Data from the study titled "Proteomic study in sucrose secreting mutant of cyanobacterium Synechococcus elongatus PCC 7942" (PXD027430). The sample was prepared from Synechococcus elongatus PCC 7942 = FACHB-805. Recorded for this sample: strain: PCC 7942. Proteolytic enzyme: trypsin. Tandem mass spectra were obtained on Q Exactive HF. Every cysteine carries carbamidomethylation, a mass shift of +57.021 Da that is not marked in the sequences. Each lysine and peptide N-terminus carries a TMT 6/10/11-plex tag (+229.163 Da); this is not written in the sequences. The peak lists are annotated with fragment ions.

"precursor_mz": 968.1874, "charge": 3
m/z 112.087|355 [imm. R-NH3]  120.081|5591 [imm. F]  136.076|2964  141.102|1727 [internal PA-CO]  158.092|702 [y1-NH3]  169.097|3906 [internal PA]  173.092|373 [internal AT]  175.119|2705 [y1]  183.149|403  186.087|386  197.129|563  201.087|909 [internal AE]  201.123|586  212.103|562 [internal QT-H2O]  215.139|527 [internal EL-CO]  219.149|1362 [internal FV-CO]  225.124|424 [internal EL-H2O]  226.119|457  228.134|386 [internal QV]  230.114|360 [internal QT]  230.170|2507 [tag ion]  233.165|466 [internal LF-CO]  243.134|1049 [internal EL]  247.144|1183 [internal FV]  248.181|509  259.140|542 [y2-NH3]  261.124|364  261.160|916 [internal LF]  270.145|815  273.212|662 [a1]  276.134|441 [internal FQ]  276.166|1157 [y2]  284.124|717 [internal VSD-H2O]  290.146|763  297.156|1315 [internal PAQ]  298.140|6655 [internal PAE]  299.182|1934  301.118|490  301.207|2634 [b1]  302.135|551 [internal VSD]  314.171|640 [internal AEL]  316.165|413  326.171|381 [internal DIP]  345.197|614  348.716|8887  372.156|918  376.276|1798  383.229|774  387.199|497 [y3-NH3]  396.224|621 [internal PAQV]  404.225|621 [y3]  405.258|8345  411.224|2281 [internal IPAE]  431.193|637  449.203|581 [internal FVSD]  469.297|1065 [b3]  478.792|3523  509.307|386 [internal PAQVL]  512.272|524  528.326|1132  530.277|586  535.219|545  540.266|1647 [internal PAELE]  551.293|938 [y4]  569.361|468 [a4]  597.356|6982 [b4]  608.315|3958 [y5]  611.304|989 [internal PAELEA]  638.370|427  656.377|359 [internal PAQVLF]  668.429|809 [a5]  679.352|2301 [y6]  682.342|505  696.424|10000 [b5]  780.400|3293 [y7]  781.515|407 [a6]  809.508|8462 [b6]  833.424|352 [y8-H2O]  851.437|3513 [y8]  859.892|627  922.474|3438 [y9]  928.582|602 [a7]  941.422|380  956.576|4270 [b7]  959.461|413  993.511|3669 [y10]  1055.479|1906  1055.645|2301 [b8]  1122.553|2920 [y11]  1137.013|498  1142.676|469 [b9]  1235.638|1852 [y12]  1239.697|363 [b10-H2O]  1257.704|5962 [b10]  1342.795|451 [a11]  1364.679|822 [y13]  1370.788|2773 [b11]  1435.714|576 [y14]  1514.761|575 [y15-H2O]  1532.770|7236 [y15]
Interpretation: APAQVLFVSDIPAELEAAATAGFQTR
Certainty: 99%
Chemical formula: C128[13C]4H209N32[15N]O40 | Precursor mass error: -1.2 ppm | Bonds covered: 24 of 25 | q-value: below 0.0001 | Source protein: Enolase-phosphatase E1 (mtnC, Q31LP5) | Residues: 189-214 | Organism: Synechococcus elongatus | Precursor neutral mass: 2901.540 Da